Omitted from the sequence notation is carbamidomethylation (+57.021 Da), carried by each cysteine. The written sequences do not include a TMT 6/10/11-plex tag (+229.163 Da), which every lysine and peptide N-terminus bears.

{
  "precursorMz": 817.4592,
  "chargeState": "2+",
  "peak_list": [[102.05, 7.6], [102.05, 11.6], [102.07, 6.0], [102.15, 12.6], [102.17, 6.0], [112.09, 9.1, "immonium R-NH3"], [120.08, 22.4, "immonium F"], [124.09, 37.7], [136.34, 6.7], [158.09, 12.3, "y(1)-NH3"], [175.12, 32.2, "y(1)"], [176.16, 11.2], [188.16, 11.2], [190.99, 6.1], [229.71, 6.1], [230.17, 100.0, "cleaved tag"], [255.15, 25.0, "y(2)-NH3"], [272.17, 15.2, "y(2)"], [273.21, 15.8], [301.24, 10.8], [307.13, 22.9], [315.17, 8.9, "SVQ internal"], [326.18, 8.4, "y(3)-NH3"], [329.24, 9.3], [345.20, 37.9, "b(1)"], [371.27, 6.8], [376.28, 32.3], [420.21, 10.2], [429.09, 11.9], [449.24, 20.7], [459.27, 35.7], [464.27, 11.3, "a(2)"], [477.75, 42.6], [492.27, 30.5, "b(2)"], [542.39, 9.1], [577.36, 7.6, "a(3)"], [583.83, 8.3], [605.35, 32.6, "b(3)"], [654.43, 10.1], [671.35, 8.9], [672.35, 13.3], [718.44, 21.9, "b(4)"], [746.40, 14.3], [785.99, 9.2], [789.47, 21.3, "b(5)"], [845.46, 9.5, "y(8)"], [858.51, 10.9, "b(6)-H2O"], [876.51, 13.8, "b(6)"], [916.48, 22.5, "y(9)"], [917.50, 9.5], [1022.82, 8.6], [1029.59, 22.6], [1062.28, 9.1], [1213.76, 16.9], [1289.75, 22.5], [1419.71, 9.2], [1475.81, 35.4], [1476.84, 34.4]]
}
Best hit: DFLLASVQTSAPR
Certainty: very strong
Modified residues: only the fixed ones
Chemical formula: C70[13C]4H121N18[15N]O22
Monoisotopic mass: 1632.9038 Da
Error: +0.0 ppm
Explained intensity: 44%
Cleavages seen: 8 of 12
Protein: Synaptopodin-2 (Synpo2, D4A702)
Protein's organism: Rattus norvegicus
Precursor neutral mass: 1632.904 Da
Stretches of unproven order: V7-A11

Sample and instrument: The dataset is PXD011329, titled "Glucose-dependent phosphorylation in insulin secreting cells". Source species: Rattus norvegicus. Sample details: strain: INS-1E; material: cell lysate; medium: Krebs-Ringer bicarbonate HEPES buffer; multiplexed conditions: high glucose 16.7 mM and low glucose 2.5 mM at 5, 30 and 60 min. Protease for the digest: trypsin. Instrument for these spectra: LTQ Orbitrap Elite.